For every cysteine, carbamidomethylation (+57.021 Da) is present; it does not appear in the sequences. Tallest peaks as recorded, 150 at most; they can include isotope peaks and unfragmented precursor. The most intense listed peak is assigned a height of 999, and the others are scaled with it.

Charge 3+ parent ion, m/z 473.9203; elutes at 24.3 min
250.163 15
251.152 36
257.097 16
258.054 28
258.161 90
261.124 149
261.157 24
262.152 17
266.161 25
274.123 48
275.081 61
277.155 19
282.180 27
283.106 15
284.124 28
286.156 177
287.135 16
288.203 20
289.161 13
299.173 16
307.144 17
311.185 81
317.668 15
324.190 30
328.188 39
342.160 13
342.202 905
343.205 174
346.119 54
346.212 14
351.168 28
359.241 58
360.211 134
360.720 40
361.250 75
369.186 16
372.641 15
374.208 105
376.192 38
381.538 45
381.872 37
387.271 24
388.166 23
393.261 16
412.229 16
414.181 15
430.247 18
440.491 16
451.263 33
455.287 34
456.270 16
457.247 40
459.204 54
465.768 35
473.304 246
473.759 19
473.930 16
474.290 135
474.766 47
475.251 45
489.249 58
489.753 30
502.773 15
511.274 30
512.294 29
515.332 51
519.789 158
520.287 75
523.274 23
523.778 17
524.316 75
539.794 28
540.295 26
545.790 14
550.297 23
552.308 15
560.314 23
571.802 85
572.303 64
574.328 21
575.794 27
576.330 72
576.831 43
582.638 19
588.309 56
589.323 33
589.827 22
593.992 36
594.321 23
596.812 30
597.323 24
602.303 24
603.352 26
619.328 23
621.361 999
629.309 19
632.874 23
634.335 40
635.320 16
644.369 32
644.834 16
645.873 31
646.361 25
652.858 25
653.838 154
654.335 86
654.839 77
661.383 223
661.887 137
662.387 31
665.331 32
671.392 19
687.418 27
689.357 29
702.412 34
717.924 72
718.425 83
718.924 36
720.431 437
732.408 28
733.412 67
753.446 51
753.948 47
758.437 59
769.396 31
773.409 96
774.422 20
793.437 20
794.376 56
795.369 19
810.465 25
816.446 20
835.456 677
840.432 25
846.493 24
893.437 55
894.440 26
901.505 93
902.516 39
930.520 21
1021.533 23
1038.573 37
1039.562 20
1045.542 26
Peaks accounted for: 550.30 y4, 665.33 y5, 794.38 y6, 893.44 y7, 1021.53 y8, 511.27 y8++, 575.79 y9++, 653.84 y11++, 644.83 y11-H2O++, 654.34 y11++ isotope, 654.84 y11++ 2nd isotope, 894.44 y7 isotope
Likeliest peptide: IGVEKVEDFIDR (high)
Mods: none; Cleavages seen: 7 of 11; From protein: SpoVR-like protein (MXAN_5828, Q1D058); Neutral mass: 1418.739 Da; Residues whose order the peaks leave open: G2-V3, F9-R12
Probably co-isolated: IDVPYITK/2 at m/z 474.77, with 328.19 b3, 588.31 b5, 621.36 y5, 720.43 y6, 835.46 y7

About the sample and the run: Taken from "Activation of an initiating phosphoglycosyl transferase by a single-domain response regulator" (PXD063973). Species: Myxococcus xanthus DK 1622. Recorded for this sample: strain: DK1622 background; material: cells. The digestion used trypsin. The instrument in this experiment was Orbitrap Exploris 480; ions were fragmented by HCD.